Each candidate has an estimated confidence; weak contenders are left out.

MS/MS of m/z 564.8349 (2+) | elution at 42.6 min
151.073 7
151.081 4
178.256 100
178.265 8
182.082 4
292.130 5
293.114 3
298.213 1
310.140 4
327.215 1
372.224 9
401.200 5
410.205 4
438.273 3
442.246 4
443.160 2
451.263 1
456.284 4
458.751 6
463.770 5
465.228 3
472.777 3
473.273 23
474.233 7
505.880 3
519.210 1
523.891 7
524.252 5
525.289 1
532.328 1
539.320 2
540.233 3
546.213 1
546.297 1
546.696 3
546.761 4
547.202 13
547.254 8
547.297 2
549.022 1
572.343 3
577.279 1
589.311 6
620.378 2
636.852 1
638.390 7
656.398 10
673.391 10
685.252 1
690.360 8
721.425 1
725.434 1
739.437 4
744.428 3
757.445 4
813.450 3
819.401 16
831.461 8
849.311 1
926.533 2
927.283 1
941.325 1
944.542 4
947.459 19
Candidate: ALLSATVTPQK 0.99
PTMs: none
Theoretical neutral mass: 1127.6550 Da
Mass error: +0.2 ppm
Bonds covered: 7 of 10
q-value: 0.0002
Protein match: Regulator of cell cycle RGCC (RGCC, Q9H4X1)
Location: 104-114
Species: Homo sapiens
What each peak is: 298.213 = b3 | 372.224 = y3 | 438.273 = b5-H2O | 456.284 = b5 | 463.770 = y9-H2O(2+) | 472.777 = y9(2+) | 473.273 = y4 | 539.320 = b6-H2O | 572.343 = y5 | 638.390 = b7-H2O | 656.398 = b7 | 673.391 = y6 | 739.437 = b8-H2O | 744.428 = y7 | 757.445 = b8 | 813.450 = y8-H2O | 831.461 = y8 | 926.533 = y9-H2O | 944.542 = y9
Likely also present: RVADFTEQY (2+, m/z 564.77): 182.082 = y1 | 310.140 = y2 | 327.215 = b3 | 442.246 = b4 | 540.233 = y4 | 589.311 = b5 | 690.360 = b6 | 819.401 = b7 | 947.459 = b8

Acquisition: The sample was taken from Homo sapiens. There was no protease digestion in this experiment. The instrument in this experiment was Orbitrap Fusion Lumos; ions were fragmented by CID.